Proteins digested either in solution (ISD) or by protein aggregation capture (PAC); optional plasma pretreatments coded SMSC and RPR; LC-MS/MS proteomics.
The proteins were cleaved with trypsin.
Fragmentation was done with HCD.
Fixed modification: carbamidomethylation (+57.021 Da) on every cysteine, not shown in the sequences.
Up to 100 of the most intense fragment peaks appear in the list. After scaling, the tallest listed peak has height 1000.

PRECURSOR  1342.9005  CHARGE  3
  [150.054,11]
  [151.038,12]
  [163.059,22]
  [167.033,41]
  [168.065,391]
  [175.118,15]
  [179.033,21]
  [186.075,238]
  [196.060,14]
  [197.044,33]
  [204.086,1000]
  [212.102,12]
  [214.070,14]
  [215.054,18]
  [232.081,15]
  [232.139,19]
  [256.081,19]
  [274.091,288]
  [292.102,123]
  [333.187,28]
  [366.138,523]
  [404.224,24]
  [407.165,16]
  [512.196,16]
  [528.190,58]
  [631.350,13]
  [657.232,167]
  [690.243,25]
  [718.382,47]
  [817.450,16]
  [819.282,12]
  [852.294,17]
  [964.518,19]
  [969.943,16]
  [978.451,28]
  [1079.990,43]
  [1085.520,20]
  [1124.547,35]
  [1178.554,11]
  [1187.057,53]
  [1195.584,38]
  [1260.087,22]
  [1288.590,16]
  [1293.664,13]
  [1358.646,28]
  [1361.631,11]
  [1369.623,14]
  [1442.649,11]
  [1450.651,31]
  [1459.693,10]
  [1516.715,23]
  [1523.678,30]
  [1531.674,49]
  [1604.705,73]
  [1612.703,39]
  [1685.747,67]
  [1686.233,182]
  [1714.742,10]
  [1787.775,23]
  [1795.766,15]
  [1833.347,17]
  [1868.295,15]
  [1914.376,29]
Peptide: ITPNNN(+1856.66)GTYACFVSNLATGR [high]
Molecular formula: C163H260N32O83S; Calculated mass: 4025.6829 Da; Error: -0.8 ppm; Bonds covered: 14 of 19; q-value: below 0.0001; Residues the ladder does not order: I1-T2, P3-N6, N15-L16
Annotated peaks:
| m/z | ion |
|---|---|
| 168.07 | HexNAc-2H2O |
| 175.12 | y1+ |
| 186.08 | HexNAc-H2O |
| 204.09 | HexNAc |
| 212.10 | internal PN |
| 232.14 | y2+ |
| 274.09 | NeuAc-H2O |
| 292.10 | NeuAc |
| 333.19 | y3+ |
| 366.14 | HexHexNAc |
| 404.22 | y4+ |
| 512.20 | HexHexNAcFuc |
| 528.19 | Hex2HexNAc |
| 631.35 | y6+ |
| 657.23 | HexHexNAcNeuAc |
| 718.38 | y7+ |
| 817.45 | y8+ |
| 964.52 | y9+ |
| 969.94 | y18-NH3++ |
| 978.45 | y18++ |
| 1085.52 | Y0++ |
| 1124.55 | y10+ |
| 1178.55 | y11-NH3+ |
| 1187.06 | Y1++ |
| 1195.58 | y11+ |
| 1260.09 | Y1+Fuc++ |
| 1288.59 | Y2++ |
| 1358.65 | y12+ |
| 1361.63 | Y2+Fuc++ |
| 1369.62 | Y3++ |
| 1450.65 | Y4++ |
| 1459.69 | y13+ |
| 1516.72 | y14+ |
| 1531.67 | Y5++ |